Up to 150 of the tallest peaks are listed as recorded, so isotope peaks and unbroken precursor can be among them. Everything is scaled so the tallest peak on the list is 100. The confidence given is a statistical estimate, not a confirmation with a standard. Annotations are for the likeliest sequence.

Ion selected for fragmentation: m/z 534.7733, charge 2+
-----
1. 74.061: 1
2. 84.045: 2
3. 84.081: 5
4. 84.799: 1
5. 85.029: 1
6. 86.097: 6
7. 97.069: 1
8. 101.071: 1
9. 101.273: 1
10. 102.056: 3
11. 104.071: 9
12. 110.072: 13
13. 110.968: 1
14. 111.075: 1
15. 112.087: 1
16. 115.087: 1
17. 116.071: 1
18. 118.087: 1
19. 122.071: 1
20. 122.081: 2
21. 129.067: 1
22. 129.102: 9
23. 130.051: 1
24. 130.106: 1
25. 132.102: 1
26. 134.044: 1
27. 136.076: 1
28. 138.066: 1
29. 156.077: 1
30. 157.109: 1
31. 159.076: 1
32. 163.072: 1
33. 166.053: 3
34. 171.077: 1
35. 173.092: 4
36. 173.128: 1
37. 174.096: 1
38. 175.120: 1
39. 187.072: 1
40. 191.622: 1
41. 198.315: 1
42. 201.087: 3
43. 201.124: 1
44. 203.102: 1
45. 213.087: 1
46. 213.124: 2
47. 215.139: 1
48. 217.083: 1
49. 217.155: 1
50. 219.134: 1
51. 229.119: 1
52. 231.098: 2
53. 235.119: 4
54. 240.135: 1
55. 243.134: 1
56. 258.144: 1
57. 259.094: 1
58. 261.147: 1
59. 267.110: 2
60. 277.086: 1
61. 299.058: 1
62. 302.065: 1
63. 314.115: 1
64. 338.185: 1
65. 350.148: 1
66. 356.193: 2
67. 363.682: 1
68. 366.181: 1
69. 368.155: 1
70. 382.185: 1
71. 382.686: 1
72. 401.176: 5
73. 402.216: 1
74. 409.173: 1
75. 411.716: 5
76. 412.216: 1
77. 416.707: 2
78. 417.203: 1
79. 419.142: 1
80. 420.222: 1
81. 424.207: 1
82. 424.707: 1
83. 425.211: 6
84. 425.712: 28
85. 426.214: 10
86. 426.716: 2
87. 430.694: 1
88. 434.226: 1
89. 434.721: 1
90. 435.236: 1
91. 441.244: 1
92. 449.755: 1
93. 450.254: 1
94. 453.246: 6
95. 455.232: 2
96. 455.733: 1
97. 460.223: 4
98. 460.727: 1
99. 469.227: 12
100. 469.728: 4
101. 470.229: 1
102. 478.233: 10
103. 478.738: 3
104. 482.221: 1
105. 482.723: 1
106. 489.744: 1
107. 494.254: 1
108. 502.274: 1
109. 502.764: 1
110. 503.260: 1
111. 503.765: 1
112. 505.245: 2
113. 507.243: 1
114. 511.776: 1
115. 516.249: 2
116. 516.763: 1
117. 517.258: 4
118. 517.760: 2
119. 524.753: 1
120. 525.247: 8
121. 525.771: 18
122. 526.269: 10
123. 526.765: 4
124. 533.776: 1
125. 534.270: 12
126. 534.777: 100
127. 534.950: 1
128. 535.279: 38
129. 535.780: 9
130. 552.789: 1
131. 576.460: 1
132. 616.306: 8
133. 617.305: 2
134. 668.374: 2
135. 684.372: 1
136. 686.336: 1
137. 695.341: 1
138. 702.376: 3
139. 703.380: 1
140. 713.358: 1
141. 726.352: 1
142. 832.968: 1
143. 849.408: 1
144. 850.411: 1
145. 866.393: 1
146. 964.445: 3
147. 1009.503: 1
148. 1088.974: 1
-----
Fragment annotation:
* 132.102 = y1
* 219.134 = y2
* 356.193 = y3
* 453.246 = y4
* 668.374 = y6
* 401.176 = b3
* 616.306 = b5
* 713.358 = b6
* 850.411 = b7
* 425.712 = b7 2+
* 469.227 = b8 2+
* 201.124 = y2-H2O
* 338.185 = y3-H2O
* 435.236 = y4-H2O
* 695.341 = b6-H2O
* 416.707 = b7-H2O 2+
* 417.203 = b7-NH3 2+
* 460.223 = b8-H2O 2+
* 525.771 = parent-H2O 2+
* 534.777 = parent 2+
* 235.119 = int PH
* 84.045 = imm E-H2O
* 84.081 = imm K-NH3
* 86.097 = imm L/I
* 102.056 = imm E
* 110.072 = imm H
* 112.087 = imm R-NH3
* 111.075 = imm H M+1
* 426.214 = b7 2+ M+1
* 426.716 = b7 2+ M+2
* 460.727 = b8-H2O 2+ M+1
* 469.728 = b8 2+ M+1
* 470.229 = b8 2+ M+2
* 526.269 = parent-H2O 2+ M+1
* 535.279 = parent 2+ M+1
* 535.780 = parent 2+ M+2
* 617.305 = b5 M+1
Matches:
- REDSKPHSL	0.98
Modified residues: none
Chemical formula: C44H73N15O16
Calculated monoisotopic mass: 1067.5360 Da
Matched intensity: 65%
Protein match: ATR-interacting protein (ATRIP, Q8WXE1)
Protein positions: 275-283
Protein's organism: Homo sapiens
Residues the ladder does not order: R1-D3, S4-K5

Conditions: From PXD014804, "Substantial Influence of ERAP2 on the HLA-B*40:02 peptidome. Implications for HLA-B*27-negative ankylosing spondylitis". Taxonomy: Homo sapiens. HLA class I peptides immunopurified from 1x10^9 cells with W6/32 antibody, eluted with 1% TFA, 5 kDa filtered; Reprosil C18-Aqua capillary column, 180 min 7-40% acetonitrile gradient, Q Exactive Plus data-dependent MS/MS. Conditions of this sample: strain: HMy2.C1R transfected with HLA-B*40:02; material: B lymphoblastoid cells; extract: HLA class I-bound peptides (W6/32 immunoaffinity, acid elution). Was there a digestion step? No, the peptides were measured without protease treatment. Fragmentation was carried out by HCD.